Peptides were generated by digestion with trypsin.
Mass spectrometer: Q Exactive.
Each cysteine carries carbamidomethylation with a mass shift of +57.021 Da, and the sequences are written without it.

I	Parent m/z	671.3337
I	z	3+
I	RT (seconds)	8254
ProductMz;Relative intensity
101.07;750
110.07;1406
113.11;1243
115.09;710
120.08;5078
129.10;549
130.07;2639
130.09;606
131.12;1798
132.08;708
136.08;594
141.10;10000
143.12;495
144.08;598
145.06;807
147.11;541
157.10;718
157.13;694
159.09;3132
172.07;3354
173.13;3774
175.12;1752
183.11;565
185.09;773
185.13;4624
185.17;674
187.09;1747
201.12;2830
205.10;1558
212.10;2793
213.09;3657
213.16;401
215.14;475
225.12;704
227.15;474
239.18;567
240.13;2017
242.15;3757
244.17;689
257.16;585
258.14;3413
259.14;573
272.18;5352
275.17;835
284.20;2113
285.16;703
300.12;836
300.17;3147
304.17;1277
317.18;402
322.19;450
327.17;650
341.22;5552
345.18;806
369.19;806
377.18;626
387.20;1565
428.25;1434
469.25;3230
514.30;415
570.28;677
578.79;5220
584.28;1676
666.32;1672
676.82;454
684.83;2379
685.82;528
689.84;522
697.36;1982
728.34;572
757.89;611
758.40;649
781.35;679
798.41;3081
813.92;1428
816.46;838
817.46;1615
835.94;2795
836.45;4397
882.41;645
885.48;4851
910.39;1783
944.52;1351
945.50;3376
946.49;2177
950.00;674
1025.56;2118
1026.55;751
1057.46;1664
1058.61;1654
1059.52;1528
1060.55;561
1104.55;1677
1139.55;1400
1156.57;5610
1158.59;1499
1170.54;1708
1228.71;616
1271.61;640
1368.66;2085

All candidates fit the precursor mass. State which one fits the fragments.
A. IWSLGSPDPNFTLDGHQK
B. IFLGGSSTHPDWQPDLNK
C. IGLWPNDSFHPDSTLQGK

It is A, IWSLGSPDPNFTLDGHQK. Matched b and y ion counts: 15 for A, 1 for B and 5 for C.

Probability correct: 99%
Labelled peaks:
  1156.57 y10+
  272.18 a2+
  578.79 y10++
  120.08 immonium F
  258.14 y2-NH3+
  469.25 y4+
  300.17 b2+
  159.09 immonium W
  798.41 y7+
  684.83 y12++
  1368.66 y12+
  697.36 y6+
  584.28 y5+
  387.20 b3+
  1059.52 y9+
  110.07 immonium H
  1139.55 y10-NH3+
  300.12 int SPD
  275.17 y2+
  345.18 int SLGS
  369.19 b3-H2O+
  101.07 immonium Q
  570.28 y10-NH3++
  1271.61 y11+
  130.09 y1-NH3+
  257.16 y2-H2O+
  728.34 y13++
  129.10 y1-H2O+
  147.11 y1+
Further peaks fit a co-eluting peptide: IAVIQFQISPPK (2+, m/z 670.90): b2+ 185.13, y2+ 244.17, b3+ 284.20, y3+ 341.22, y4+ 428.25, y7+ 816.46, y8+ 944.52